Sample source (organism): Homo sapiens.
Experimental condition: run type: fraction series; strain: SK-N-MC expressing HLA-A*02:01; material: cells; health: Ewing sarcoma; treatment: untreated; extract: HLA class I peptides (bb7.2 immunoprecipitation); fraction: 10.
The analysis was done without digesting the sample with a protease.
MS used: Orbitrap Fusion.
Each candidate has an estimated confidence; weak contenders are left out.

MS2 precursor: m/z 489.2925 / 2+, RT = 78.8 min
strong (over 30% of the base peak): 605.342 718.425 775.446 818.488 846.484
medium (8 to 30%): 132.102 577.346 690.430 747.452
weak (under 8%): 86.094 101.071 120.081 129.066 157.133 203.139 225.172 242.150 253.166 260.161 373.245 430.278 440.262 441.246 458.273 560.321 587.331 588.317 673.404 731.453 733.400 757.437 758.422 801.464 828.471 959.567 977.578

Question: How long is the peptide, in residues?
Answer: 9 amino acid residues.

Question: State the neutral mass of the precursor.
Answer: Computed: 976.570 Da. Method: (m/z − 1.00728) × 2.

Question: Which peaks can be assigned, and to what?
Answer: 132.102 y(1), 203.139 y(2), 260.161 y(3), 373.245 y(4), 458.273 b(4), 605.342 b(5), 718.425 b(6), 775.446 b(7), 846.484 b(8), 242.150 y(3)-H2O, 253.166 b(2)-NH3, 440.262 b(4)-H2O, 441.246 b(4)-NH3, 587.331 b(5)-H2O, 588.317 b(5)-NH3, 757.437 b(7)-H2O, 758.422 b(7)-NH3, 828.471 b(8)-H2O, 430.278 a(4), 577.346 a(5), 690.430 a(6), 747.452 a(7), 818.488 a(8), 977.578 prec, 101.071 int. GA-CO, 129.066 int. GA, 120.081 Imm-F

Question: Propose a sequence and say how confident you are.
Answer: RLTSFIGAI (confidence 0.99)

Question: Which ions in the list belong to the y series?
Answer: y1, y2, y3 and y4.

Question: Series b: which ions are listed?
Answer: b4, b5, b6, b7 and b8.